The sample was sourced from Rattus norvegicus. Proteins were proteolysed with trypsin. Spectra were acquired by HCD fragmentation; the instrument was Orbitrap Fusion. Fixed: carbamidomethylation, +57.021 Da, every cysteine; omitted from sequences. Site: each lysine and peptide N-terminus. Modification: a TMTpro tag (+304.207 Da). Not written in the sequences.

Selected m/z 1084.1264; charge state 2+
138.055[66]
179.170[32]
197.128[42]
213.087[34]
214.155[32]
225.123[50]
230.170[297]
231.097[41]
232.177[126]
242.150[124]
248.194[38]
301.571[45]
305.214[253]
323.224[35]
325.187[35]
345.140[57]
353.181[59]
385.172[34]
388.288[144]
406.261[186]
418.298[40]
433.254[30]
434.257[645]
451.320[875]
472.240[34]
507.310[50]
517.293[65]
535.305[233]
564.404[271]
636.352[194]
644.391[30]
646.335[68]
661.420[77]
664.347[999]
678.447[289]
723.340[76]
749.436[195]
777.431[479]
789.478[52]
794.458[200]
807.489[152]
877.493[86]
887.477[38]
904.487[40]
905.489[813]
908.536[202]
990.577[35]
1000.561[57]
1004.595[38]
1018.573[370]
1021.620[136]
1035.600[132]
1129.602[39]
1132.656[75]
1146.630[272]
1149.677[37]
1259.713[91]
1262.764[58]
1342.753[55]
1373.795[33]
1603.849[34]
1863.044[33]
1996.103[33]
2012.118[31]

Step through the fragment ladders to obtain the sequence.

Precursor neutral mass is 2166.238 Da (m/z 1084.1264, charge state 2+).

From the C-terminus, the y series, with water plus one proton (19.018) as its origin:
y1 451.320: +432.302 = K(+304.21)
y2 564.404: +113.084 = L/I
y3 678.447: +114.043 = N
y4 807.489: +129.042 = E
y5 908.536: +101.047 = T
y6 1021.620: +113.084 = L/I
y7 1149.677: +128.057 = Q
y8 1262.764: +113.087 = L/I
Remaining mass between the last y ion and MH+: 904.48 = a gap, not read here

b ladder from the N-terminus, baseline proton = 1.007:
b1 434.257: +433.250 = E with the terminal +304.21
b2 535.305: +101.048 = T
b3 664.347: +129.042 = E
b4 777.431: +113.084 = L/I
b5 905.489: +128.058 = Q
b6 1018.573: +113.084 = L/I
b7 1146.630: +128.057 = Q
b8 1259.713: +113.083 = L/I
b ion 1603.849: +344.136 = a gap, not read here
Spacing between the final b ion and MH+ minus water: 545.39 = a gap that may be K(+304.21) + L/I (this step gives no order)

It matches ETELQLQLTENLK, which is 2166.239 Da by calculation. The steps do not tell L from I, so the letters chosen there are not shown by the ladders.

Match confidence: high
Fragment ions: 451.320 [y1], 564.404 [y2], 678.447 [y3], 807.489 [y4], 908.536 [y5], 1021.620 [y6], 1149.677 [y7], 1262.764 [y8], 434.257 [b1], 535.305 [b2], 664.347 [b3], 777.431 [b4], 905.489 [b5], 1018.573 [b6], 1146.630 [b7], 1259.713 [b8], 1603.849 [b11], 661.420 [y3-NH3], 789.478 [y4-H2O], 1004.595 [y6-NH3], 1132.656 [y7-NH3], 1373.795 [y9-NH3], 517.293 [b2-H2O], 646.335 [b3-H2O], 887.477 [b5-H2O], 1000.561 [b6-H2O], 1129.602 [b7-NH3], 1342.753 [b9-H2O], 406.261 [a1], 507.310 [a2], 636.352 [a3], 749.436 [a4], 877.493 [a5], 990.577 [a6], 213.087 [internal-TE-H2O], 214.155 [internal-LQ-CO], 231.097 [internal-TE], 242.150 [internal-LQ], 345.140 [internal-TEN], 472.240 [internal-TELQ], 305.214 [cleaved tag]